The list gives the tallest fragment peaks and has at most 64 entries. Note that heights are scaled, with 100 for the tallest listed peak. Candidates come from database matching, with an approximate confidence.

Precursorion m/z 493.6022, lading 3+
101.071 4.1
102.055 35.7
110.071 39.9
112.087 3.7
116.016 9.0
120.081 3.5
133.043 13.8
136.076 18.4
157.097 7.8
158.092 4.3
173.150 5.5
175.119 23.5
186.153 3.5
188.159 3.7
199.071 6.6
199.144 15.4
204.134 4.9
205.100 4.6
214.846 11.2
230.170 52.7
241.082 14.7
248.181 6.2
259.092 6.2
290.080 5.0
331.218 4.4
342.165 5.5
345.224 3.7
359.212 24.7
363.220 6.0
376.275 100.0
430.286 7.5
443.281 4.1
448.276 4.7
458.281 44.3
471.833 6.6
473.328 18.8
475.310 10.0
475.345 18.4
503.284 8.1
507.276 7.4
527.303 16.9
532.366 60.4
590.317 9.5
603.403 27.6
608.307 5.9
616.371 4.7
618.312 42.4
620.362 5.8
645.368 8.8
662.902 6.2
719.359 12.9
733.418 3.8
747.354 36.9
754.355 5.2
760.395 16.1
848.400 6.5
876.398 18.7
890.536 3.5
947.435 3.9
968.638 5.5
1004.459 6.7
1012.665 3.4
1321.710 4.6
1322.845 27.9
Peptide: [TMT6plex]-EVC[Carbamidomethyl]EEAGVK[TMT6plex] (very strong, 99%)
Modified residues: a TMT 6/10/11-plex tag on the N-terminus, carbamidomethylation on C3 and a TMT 6/10/11-plex tag on K9; Molecular formula: C57[13C]8H109N13[15N]2O21S; Precursor mass error: -0.3 ppm; Matched intensity: 61%; Backbone bonds with an ion: 8 of 8; From protein: Diphosphoinositol polyphosphate phosphohydrolase 1 (NUDT3, O95989)
Explained peaks: 102.055: Imm-E, 133.043: Imm-C(cam), 157.097: internal GV, 230.170: intact tag, 241.082: internal EE-H2O, 259.092: internal EE, 290.080: internal C[Carbamidomethyl]E, 331.218: a1, 359.212: b1, 376.275: y1, 430.286: a2, 458.281: b2, 475.345: y2, 532.366: y3, 590.317: a3, 603.403: y4, 618.312: b3, 719.359: a4, 747.354: b4, 848.400: a5, 876.398: b5, 947.435: b6, 1004.459: b7

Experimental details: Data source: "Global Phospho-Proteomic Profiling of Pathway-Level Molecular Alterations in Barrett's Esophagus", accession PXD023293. Taxonomy: Homo sapiens. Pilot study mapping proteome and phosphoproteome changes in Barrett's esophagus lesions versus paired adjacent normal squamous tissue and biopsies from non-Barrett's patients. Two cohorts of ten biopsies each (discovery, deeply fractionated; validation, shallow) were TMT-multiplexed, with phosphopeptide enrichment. Biopsies lysed in 8 M urea, homogenized, reduced/alkylated, trypsin digested, TMT-11plex labelled and pooled; offline reverse-phase fractionation (discovery cohort); TiO2 phosphopeptide enrichment; Easy nLC 1200 nanoflow LC on Q Exactive HF-X, HCD; MaxQuant search. Sample details: material: esophageal biopsy; multiplexed: Barrett's esophagus, paired adjacent normal and non-Barrett's control biopsies. Proteins were digested with trypsin. Analysis was carried out on Q Exactive HF-X. Fragment peaks have been charge-reduced to 1+ wherever their charge could be determined.